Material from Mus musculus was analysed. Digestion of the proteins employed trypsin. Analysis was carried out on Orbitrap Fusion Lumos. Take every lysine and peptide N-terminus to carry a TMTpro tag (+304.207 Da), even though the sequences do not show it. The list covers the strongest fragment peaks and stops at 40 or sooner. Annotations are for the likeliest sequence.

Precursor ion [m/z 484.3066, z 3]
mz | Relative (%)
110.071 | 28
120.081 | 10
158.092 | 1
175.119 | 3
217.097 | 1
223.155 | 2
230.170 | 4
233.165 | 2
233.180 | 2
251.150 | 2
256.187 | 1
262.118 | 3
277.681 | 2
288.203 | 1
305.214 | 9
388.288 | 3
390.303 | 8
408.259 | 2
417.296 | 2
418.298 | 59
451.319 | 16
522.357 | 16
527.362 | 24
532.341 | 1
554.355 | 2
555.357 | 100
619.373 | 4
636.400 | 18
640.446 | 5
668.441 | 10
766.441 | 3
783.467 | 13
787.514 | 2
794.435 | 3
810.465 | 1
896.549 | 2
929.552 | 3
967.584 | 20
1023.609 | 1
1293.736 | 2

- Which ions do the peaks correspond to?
  110.07 (imm. H), 120.08 (imm. F), 223.16 (HI-CO internal), 251.15 (HI internal), 262.12 (FN internal), 305.21 (tag ion), 390.30 (a1), 408.26 (b4++), 418.30 (b1), 451.32 (y1), 522.36 (y2), 527.36 (a2), 555.36 (b2), 619.37 (y3-NH3), 636.40 (y3), 640.45 (a3), 668.44 (b3), 766.44 (y4-NH3), 783.47 (y4), 896.55 (y5), 929.55 (b5)

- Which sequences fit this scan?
  1. LHIFNAK (prob. 99%)

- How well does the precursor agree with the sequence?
  Since the calculated m/z is 484.3057, the error works out to +1.8 ppm.